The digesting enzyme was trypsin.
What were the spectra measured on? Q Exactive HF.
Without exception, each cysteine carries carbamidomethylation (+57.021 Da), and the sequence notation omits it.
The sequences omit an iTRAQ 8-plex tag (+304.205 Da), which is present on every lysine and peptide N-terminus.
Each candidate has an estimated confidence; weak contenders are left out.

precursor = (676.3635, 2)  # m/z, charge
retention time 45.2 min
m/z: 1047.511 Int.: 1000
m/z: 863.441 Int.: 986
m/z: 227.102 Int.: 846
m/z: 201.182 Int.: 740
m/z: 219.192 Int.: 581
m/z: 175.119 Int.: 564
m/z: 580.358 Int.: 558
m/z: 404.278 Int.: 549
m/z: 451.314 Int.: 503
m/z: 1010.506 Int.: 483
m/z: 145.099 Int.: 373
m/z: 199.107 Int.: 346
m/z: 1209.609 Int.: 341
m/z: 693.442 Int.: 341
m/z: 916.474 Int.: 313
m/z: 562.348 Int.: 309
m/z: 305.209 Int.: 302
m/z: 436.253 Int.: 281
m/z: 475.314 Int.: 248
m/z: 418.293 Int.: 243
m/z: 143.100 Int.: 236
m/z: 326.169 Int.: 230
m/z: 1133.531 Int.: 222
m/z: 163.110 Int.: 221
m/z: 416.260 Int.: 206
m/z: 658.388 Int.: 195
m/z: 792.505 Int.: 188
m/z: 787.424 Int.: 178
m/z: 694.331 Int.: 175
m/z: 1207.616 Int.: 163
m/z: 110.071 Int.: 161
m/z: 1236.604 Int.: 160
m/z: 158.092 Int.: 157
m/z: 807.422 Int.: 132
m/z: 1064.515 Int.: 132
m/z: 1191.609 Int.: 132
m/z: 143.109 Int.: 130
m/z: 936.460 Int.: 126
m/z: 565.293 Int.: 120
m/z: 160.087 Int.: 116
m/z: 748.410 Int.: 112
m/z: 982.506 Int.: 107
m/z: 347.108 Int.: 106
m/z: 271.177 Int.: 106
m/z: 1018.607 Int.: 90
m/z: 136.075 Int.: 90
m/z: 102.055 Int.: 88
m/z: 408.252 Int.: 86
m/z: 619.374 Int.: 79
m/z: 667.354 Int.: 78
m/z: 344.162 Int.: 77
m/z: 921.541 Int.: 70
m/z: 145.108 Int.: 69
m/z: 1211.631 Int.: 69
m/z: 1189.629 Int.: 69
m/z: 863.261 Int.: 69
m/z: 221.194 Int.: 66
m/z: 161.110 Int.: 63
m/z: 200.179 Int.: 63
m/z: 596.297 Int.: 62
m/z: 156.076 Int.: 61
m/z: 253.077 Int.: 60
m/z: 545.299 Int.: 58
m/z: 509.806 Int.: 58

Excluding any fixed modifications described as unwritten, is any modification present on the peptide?
No.

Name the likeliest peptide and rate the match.
MEELEQLR - 99%

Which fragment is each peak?
102.06 (imm(E)), 158.09 (y1-NH3), 175.12 (y1), 271.18 (y2-NH3), 305.21 (tag ion), 408.25 (a1), 416.26 (y3), 436.25 (b1), 545.30 (y4), 565.29 (b2), 658.39 (y5), 667.35 (precursor-H2O++), 694.33 (b3), 787.42 (y6), 807.42 (b4), 916.47 (y7), 936.46 (b5), 1047.51 (b6-NH3), 1064.52 (b6)